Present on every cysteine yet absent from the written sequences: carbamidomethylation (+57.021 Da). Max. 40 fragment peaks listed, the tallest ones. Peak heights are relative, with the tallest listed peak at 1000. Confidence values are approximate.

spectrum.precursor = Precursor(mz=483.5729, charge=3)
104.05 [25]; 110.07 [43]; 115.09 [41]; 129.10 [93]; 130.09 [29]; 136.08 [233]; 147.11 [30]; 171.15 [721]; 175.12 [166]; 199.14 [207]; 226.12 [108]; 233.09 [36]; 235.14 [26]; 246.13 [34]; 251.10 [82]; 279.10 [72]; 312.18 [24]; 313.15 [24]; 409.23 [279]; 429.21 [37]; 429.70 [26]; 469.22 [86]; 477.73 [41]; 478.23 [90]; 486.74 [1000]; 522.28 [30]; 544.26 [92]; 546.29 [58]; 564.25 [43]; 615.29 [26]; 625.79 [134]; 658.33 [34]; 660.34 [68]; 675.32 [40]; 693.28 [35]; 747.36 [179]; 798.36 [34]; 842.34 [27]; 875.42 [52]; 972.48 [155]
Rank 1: VVYDPQSNHPHR
Confidence: 99%
Modifications: none
Formula: C63H93N21O19
Monoisotopic mass: 1447.6957 Da
Mass error: +0.8 ppm
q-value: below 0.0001
Peak identities:
175.12  y1
312.18  y2
409.23  y3
546.29  y4
660.34  y5
747.36  y6
875.42  y7
972.48  y8
486.74  y8^2+
544.26  y9^2+
625.79  y10^2+
675.32  y11^2+
199.14  b2
429.21  y7-H2O^2+
429.70  y7-NH3^2+
477.73  y8-H2O^2+
478.23  y8-NH3^2+
171.15  a2
226.12  int(PQ)
251.10  int(YD-CO)
279.10  int(YD)
313.15  int(PQS)
564.25  int(PQSNH)
110.07  Imm-H
136.08  Imm-Y

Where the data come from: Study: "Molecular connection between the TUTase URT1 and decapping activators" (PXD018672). The sample under study is from Arabidopsis thaliana. Proteins were cut into peptides with trypsin.